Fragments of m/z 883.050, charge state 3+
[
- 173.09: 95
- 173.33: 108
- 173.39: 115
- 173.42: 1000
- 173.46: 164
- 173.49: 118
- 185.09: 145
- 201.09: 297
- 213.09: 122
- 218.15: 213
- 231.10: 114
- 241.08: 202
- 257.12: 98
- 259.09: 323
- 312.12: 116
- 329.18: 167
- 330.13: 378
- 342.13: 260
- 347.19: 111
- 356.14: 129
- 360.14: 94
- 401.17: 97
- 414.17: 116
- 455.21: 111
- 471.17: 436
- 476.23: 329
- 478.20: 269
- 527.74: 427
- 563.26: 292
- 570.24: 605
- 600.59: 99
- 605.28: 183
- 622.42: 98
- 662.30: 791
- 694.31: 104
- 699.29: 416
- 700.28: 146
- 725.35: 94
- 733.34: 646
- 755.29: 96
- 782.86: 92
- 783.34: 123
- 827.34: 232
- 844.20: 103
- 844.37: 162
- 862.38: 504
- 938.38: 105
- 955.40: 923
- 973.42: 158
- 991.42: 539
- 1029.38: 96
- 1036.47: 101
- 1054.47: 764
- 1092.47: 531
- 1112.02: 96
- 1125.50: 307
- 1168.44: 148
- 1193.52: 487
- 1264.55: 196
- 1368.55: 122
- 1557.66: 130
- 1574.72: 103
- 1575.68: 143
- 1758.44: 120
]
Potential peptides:
1) DPEEVEQQVAEEATTEEAGEEEAK, firm, 98%
PTMs: none
Calculated mass: 2646.1304 Da
Intensity explained: 72%
Bond coverage: 20 of 23
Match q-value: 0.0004
Source protein: Small ribosomal subunit protein uS2A (RPS0A, P32905)
Protein positions: 206-229
Taxon: Saccharomyces cerevisiae
Measured neutral mass: 2646.128 Da
Residues the ladder does not order: D1-P2, A23-K24
Fragment matches: 218.15 = y2+ +AK, 347.19 = y3+ +E, 476.23 = y4+ +E, 605.28 = y5+ +E, 662.30 = y6+ +G, 733.34 = y7+ +A, 862.38 = y8+ +E, 991.42 = y9+ +E, 1092.47 = y10+ +T, 1193.52 = y11+ +T, 1264.55 = y12+ +A, 213.09 = b2+ +DP, 342.13 = b3+ +E, 471.17 = b4+ +E, 570.24 = b5+ +V, 699.29 = b6+ +E, 827.34 = b7+ +Q, 955.40 = b8+ +Q, 1054.47 = b9+ +V, 1125.50 = b10+ +A, 329.18 = y3-H2O+, 844.37 = y8-H2O+, 973.42 = y9-H2O+, 938.38 = b8-NH3+, 1036.47 = b9-H2O+, 185.09 = a2+, 173.09 = int(AT), 201.09 = int(AE), 231.10 = int(TE), 241.08 = int(EE-H2O), 257.12 = int(QQ), 259.09 = int(EE), 312.12 = int(AEE-H2O), 330.13 = int(AEE), 356.14 = int(PEE), 360.14 = int(TEE), 401.17 = int(AEEA), 455.21 = int(PEEV)

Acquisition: This sample is of Saccharomyces cerevisiae origin. The study asks how the ribosome quality control factor Asc1 controls the fate of HSP70 mRNA, and which proteins interact with Asc1. FLAG-tagged Asc1 was immunoprecipitated from yeast grown under heat shock or basal conditions and the co-purifying proteins were identified by LC-MS/MS. Only one heat-shock immunoprecipitation run is in this dataset. Asc1-3xFLAG yeast in YPD at 25°C, heat shocked 1 h at 42°C; glass-bead lysis; anti-FLAG M2 bead IP; in-gel trypsin digest; C18 nanoLC with 2-35% acetonitrile gradient; Orbitrap Fusion MS/MS. Recorded for this sample: strain: BY4741; material: cell lysate; genotype: Asc1-3xFLAG tagged; treatment: heat shock 42°C; time: 1 h; medium: YPD; extract: anti-FLAG immunoprecipitation. The enzyme used for digestion was trypsin. Data acquired on Orbitrap Fusion.